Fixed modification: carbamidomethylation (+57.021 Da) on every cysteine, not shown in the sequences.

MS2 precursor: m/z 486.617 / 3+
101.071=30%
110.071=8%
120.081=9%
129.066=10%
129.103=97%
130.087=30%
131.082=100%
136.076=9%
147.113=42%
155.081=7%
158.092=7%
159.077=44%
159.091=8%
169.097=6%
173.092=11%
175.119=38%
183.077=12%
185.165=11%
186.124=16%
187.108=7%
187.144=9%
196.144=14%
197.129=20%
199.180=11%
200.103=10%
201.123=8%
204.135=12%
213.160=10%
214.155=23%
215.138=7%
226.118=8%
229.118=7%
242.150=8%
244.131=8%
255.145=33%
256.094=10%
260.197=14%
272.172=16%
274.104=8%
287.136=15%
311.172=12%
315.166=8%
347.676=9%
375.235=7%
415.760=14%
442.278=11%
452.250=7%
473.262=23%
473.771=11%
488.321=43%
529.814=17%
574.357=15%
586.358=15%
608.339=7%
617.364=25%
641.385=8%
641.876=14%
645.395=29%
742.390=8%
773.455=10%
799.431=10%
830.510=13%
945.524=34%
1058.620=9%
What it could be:
1. SAQILDGKATAAAIK 99%
Mods: none | Explained intensity: 48% | Cleavages seen: 8 of 14 | Order not fixed by the main ion series: S1-A2, L5-D6, G7-K8, T10-A13
Fragment assignments: a2 = 131.08; y1-H2O = 129.10; b2 = 159.08; y1 = 147.11; y1-NH3 = 130.09; Imm-Q = 101.07; y7 = 645.40; y11²⁺ = 529.81; y6 = 574.36; b3 = 287.14; y12²⁺ = 586.36; y13-NH3²⁺ = 641.88; y2 = 260.20; y9²⁺ = 415.76; y9 = 830.51; y11 = 1058.62; internal ATAA = 315.17; internal ATA-H2O = 226.12; y13-H2O²⁺ = 641.39; internal ATA = 244.13

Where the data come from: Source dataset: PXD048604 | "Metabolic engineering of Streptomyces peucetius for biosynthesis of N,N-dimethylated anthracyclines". The sample derives from Streptomyces peucetius subsp. caesius. Protein digestion was performed with trypsin. Measured on Q Exactive HF (HCD).